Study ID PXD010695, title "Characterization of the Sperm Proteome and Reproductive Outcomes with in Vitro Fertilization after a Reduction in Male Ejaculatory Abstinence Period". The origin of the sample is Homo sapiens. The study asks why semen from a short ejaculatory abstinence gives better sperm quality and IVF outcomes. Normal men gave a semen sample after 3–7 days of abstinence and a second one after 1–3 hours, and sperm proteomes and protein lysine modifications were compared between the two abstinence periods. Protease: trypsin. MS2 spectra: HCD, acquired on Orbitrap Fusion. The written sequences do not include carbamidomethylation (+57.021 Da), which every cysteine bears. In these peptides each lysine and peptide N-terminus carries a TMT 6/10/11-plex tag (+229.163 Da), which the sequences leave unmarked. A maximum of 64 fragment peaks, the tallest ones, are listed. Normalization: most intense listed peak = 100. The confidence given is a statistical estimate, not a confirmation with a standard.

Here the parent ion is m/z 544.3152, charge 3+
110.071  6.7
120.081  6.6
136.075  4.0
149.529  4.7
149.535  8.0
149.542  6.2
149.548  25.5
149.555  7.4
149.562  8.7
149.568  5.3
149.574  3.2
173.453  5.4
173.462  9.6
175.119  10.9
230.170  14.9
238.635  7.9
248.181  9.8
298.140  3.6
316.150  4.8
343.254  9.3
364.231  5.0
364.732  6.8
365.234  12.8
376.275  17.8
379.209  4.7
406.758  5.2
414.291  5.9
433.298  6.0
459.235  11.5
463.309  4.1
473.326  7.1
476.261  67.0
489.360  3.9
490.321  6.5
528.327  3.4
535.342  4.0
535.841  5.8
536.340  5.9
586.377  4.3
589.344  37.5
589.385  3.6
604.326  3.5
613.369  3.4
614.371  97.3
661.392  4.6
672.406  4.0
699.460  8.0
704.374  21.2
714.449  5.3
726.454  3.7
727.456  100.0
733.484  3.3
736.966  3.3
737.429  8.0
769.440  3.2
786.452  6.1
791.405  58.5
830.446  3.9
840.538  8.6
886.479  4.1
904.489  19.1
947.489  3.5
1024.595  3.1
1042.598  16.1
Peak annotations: 175.119 -> y1, 379.209 -> y3, 476.261 -> y4, 238.635 -> y4^2+, 589.344 -> y5, 704.374 -> y6, 791.405 -> y7, 904.489 -> y8, 343.254 -> b1, 414.291 -> b2, 614.371 -> b4, 727.456 -> b5, 840.538 -> b6, 1042.598 -> b8, 459.235 -> y4-17, 886.479 -> y8-18, 1024.595 -> b8-18, 586.377 -> a4, 699.460 -> a5, 298.140 -> internal LSD-18, 316.150 -> internal LSD, 120.081 -> imm(F), 230.170 -> tag ion
Match: IAEALLSDLPGFR
Confidence in the match: 99%
Modifications: only the fixed ones; Chemical formula: C72[13C]4H124N17[15N]O21; Share of listed intensity explained: 67%; Bonds covered: 10 of 12; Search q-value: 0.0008; Order not fixed by the main ion series: E3-A4, G11-F12